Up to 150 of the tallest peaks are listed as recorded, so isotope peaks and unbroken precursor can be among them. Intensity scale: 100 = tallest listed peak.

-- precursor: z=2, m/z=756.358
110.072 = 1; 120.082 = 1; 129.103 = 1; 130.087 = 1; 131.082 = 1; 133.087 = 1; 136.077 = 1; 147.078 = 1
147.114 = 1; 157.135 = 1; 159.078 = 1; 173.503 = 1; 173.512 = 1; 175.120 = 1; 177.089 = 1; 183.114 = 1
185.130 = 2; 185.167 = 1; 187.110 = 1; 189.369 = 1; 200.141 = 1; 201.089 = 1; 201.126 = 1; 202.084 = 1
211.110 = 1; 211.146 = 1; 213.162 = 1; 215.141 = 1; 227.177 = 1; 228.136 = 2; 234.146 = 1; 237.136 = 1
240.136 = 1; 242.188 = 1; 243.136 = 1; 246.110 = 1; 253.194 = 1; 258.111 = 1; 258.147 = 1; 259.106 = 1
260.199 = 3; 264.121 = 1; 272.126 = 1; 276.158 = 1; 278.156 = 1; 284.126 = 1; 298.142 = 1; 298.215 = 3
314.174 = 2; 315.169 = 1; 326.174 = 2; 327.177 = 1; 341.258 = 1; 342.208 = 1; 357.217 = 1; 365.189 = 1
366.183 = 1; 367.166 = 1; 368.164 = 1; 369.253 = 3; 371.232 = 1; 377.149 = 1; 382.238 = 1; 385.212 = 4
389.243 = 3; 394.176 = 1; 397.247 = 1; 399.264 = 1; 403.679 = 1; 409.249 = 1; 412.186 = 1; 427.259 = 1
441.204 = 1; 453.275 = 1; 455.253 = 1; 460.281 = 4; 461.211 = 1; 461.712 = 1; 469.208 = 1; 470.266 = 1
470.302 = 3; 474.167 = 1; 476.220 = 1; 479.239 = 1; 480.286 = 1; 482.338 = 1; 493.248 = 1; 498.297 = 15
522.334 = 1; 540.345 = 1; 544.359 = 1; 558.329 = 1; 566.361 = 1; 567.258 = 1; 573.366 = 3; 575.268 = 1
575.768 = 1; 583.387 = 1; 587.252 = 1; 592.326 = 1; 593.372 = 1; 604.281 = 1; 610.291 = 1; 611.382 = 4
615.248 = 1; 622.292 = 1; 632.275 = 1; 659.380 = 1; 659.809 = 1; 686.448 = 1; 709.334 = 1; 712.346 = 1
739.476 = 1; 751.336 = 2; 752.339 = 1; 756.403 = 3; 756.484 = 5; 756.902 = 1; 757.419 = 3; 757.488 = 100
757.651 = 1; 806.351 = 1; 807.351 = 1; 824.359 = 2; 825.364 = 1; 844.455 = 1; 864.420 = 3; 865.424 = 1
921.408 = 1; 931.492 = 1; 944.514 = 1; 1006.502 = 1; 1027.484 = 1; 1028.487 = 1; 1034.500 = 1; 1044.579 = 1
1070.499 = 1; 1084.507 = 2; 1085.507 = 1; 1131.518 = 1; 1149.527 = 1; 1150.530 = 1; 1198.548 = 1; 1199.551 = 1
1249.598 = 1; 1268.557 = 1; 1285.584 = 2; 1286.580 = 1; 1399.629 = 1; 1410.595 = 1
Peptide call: EVHTNQDPLDVSAS [more likely than not, 70%]
Interpreted peaks:
* 110.07 = imm(H)
* 159.08 = y2-H2O
* 177.09 = y2
* 201.13 = a2
* 211.11 = b2-H2O
* 246.11 = y3-H2O
* 264.12 = y3
* 366.18 = b3
* 403.68 = b7-H2O^2+
* 461.21 = b8^2+
* 461.71 = b8^2+ isotope
* 575.27 = b10^2+
* 575.77 = b10^2+ isotope
* 659.81 = b12-NH3^2+
* 709.33 = b6
* 806.35 = b7-H2O
* 807.35 = b7-H2O isotope
* 824.36 = b7
* 825.36 = b7 isotope
* 921.41 = b8
* 1006.50 = a9
* 1027.48 = y10-H2O
* 1028.49 = y10-H2O isotope
* 1034.50 = b9
* 1131.52 = b10-H2O
* 1149.53 = b10
* 1150.53 = b10 isotope

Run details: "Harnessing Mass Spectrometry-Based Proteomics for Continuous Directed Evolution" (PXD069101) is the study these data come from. Organism: Saccharomyces cerevisiae. Recorded for this sample: method: nano C18 LC, Orbitrap Fusion DDA, label-free. Digestion of the proteins employed trypsin. How were the ions fragmented? By HCD.